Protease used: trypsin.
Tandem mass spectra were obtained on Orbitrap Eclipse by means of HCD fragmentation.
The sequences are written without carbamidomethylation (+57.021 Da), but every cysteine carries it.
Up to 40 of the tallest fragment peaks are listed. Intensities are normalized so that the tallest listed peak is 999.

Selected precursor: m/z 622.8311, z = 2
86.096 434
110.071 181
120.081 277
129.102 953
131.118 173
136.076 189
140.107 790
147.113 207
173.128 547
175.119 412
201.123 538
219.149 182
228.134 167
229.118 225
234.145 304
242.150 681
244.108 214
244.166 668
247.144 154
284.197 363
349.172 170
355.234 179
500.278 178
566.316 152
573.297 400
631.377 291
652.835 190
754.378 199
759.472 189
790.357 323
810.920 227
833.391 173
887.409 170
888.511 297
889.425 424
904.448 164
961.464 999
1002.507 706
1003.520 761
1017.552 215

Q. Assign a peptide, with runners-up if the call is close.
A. VK(+56.03)GDMDVSLPK, probability 90%

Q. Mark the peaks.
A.
m/z 961.464: y9
m/z 129.102: y1-H2O
m/z 244.166: y2
m/z 86.096: immonium L/I
m/z 573.297: y10 2+
m/z 284.197: b2
m/z 147.113: y1
m/z 904.448: y8

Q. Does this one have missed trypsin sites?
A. No missed cleavages.

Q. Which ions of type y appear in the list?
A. y1, y2, y8, y9 and y10.